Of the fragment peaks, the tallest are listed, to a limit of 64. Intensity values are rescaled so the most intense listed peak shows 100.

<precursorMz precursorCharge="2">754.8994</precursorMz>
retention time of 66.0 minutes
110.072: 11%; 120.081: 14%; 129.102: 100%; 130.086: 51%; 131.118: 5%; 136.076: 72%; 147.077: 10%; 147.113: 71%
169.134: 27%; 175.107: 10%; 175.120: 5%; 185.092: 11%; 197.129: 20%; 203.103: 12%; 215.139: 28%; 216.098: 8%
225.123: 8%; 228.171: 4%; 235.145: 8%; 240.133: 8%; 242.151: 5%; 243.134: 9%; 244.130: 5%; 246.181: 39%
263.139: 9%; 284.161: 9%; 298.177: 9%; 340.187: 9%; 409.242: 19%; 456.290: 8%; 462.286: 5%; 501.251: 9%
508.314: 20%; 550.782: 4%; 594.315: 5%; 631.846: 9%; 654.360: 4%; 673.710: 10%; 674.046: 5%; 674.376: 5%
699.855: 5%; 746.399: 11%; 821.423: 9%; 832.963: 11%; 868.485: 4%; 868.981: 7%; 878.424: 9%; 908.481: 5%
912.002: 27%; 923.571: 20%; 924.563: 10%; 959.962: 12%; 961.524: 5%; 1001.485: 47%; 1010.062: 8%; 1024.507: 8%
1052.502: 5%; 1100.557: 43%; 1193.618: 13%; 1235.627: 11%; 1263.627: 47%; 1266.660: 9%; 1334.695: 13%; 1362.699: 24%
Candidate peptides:
* TTLGIDREDVYVK | near certain, 99%
Cleavages seen: 7 of 12; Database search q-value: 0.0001; Protein match: Uncharacterized protein (NEMVEDRAFT_v1g247874, A7SX05); Taxon: Nematostella vectensis; Neutral mass: 1507.784 Da; Order not fixed by the main ion series: G4-D6, R7-D9
Labelled peaks:
- 129.102: y1-H2O
- 136.076: Imm-Y
- 147.113: y1
- 130.086: y1-NH3
- 1001.485: b9
- 1263.627: b11
- 1100.557: b10
- 246.181: y2
- 215.139: int(TL)
- 1362.699: b12
- 197.129: int(TL-H2O)
- 508.314: y4
- 409.242: y3
- 1334.695: a12
- 1193.618: y10
- 203.103: b2
- 1235.627: a11
- 185.092: b2-H2O
- 746.399: precursor-NH3²⁺
- 175.107: a2
- 263.139: int(VY)
- 501.251: b9²⁺
- 298.177: b3-H2O
- 235.145: int(VY-CO)
- 908.481: y7
- 228.171: y2-H2O
- 550.782: b10²⁺

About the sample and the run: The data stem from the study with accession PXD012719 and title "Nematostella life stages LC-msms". The sample was taken from Nematostella vectensis. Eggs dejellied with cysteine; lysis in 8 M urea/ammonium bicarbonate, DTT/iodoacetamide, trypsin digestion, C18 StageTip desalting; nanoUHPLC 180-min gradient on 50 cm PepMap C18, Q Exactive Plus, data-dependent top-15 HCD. Digested with trypsin. Fragment ions were generated by HCD.